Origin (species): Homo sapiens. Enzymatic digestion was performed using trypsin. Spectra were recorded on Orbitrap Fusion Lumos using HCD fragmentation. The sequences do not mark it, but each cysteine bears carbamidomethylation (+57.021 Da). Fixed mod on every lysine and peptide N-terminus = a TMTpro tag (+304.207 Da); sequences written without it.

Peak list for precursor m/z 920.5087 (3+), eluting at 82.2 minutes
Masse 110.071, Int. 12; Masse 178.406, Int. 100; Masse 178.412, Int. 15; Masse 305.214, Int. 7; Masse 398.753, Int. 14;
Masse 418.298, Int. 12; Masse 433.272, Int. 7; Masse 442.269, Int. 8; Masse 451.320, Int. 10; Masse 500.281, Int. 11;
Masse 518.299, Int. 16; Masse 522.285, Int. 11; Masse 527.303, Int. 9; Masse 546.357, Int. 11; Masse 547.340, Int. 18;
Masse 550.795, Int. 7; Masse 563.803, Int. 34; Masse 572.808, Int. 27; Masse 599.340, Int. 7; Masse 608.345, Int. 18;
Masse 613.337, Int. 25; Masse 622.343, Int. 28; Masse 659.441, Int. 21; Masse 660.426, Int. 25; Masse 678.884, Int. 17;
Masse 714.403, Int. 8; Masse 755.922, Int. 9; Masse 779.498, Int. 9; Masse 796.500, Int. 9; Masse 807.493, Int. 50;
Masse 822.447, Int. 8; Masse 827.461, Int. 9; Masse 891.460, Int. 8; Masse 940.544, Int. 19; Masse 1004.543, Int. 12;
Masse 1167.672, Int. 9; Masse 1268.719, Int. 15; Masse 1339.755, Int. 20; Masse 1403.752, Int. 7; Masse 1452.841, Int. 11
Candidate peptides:
  QLLHSCTVIATNILLVDEIM[Oxidation]R - 0.99
Molecular formula: C114[13C]7H208N30[15N]2O36S2
Monoisotopic mass: 2758.5046 Da
Mass error: -0.1 ppm
Bond coverage: 12 of 20
Precursor neutral mass: 2758.504 Da
Order not fixed by the main ion series: T11-I13, L15-R21
Explained peaks:
891.460,y7
1004.543,y8
1403.752,y12
433.272,b1
546.357,b2
659.441,b3
796.500,b4
398.753,b4(2+)
442.269,b5(2+)
522.285,b6(2+)
572.808,b7(2+)
622.343,b8(2+)
678.884,b9(2+)
714.403,b10(2+)
500.281,y4-CH4SO
827.461,y7-CH4SO
940.544,y8-CH4SO
1167.672,y10-CH4SO
1268.719,y11-CH4SO
1339.755,y12-CH4SO
1452.841,y13-CH4SO
563.803,b7-H2O(2+)
613.337,b8-H2O(2+)
755.922,b11-H2O(2+)
110.071,imm. H
305.214,tag ion